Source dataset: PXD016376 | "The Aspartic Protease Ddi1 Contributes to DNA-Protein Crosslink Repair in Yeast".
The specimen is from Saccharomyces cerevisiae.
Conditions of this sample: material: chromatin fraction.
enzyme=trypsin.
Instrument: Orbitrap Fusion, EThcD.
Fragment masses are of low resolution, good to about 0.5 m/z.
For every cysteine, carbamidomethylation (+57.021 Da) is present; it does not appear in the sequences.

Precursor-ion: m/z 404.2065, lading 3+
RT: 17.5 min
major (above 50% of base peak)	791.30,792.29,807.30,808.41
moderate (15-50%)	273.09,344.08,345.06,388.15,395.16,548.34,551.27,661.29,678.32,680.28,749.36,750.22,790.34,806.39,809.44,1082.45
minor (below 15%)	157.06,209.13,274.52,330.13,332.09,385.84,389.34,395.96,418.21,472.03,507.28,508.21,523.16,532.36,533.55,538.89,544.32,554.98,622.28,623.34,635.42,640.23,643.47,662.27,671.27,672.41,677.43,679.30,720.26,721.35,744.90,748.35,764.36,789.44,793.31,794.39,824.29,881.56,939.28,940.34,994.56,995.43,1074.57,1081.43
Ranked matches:
- VRDYENSISK | 0.99
Mods: none
Chemical formula: C51H83N15O19
Error: -1.1 ppm
Intensity explained: 22%
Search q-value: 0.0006
Protein's organism: Saccharomyces cerevisiae
Matched peaks: {"c2": 273.09, "y5++": 274.52, "y3-NH3": 330.13, "b5++": 332.09, "c3": 388.15, "z4": 418.21, "z5": 532.36, "z9++ or y5": 548.34, "c4": 551.27, "z6": 661.29, "c5": 680.28, "c6": 794.39, "z7": 824.29, "z8": 939.28, "c9": 1081.43}